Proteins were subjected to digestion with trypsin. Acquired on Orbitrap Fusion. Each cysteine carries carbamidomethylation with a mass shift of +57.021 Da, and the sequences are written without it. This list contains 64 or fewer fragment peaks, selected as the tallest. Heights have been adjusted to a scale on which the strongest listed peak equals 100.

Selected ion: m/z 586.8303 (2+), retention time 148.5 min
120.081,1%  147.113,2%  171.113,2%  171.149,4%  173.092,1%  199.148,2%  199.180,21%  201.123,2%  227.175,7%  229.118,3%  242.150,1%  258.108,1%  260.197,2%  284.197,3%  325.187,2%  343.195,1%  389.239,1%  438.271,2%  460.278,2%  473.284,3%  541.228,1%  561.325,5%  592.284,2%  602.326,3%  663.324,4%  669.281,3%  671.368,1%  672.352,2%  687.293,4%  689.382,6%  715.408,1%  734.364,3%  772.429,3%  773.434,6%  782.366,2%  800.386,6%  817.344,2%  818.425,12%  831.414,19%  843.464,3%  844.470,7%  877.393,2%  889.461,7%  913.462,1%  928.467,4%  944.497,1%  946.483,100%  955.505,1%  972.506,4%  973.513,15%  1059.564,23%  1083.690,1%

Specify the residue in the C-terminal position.
Lysine, written K.

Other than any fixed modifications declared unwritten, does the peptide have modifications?
No, there is none to report.

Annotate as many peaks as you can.
147.113 y1; 260.197 y2; 389.239 y3; 460.278 y4; 561.325 y5; 689.382 y6; 818.425 y7; 889.461 y8; 946.483 y9; 1059.564 y10; 227.175 b2; 284.197 b3; 913.462 b9; 671.368 y6-H2O; 672.352 y6-NH3; 928.467 y9-H2O; 199.180 a2; 171.113 LG internal; 173.092 TA internal; 242.150 LGA internal; 258.108 EQ internal

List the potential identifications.
* ILGAEQTAEIK [99%]